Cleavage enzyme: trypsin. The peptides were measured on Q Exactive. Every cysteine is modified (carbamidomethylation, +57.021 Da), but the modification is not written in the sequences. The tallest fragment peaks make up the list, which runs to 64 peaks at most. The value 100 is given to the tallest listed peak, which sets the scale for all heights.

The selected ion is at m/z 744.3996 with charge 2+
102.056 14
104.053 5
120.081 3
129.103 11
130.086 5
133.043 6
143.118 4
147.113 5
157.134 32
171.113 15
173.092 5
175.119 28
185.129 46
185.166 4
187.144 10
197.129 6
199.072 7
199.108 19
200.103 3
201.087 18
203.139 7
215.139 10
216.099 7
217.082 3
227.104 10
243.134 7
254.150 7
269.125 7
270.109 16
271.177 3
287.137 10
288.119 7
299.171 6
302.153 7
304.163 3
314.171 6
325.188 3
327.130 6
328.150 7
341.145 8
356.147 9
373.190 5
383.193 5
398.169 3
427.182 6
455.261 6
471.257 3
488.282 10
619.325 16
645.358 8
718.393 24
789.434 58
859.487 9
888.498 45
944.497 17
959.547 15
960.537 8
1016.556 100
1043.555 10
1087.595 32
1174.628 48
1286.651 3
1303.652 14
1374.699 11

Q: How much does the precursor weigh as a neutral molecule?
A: First m/z − 1.00728, then × 2: 1486.785 Da.

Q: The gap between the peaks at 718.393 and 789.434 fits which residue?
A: A gap of 71.041 fits alanine (A), residue mass 71.037.

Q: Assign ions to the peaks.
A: 102.056 imm. E, 104.053 imm. M, 143.118 internal AV-CO, 157.134 a2, 171.113 internal AV, 173.092 internal AE-CO, 175.119 y1, 185.129 b2, 199.072 internal ES-H2O, 200.103 internal AGA, 201.087 internal AE, 215.139 internal LE-CO, 216.099 internal SAG, 217.082 internal ES, 243.134 internal LE, 270.109 internal AES-H2O, 287.137 y2-NH3, 288.119 internal AES, 299.171 internal AGAV, 302.153 internal AVM, 304.163 y2, 314.171 b3, 373.190 internal AVMA, 383.193 b4-H2O, 471.257 y4-NH3, 488.282 y4, 619.325 y5, 718.393 y6, 789.434 y7, 888.498 y8, 959.547 y9, 1016.556 y10, 1087.595 y11, 1174.628 y12, 1286.651 y13-NH3, 1374.699 y14

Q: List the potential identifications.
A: IAESAGAVAVMALER, probability 99%

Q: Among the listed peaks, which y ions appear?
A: y1, y2, y4, y5, y6, y7, y8, y9, y10, y11, y12 and y14.

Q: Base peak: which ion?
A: At m/z 1016.556: y10, corresponding to the last 10 residues (GAVAVMALER), charge 1+.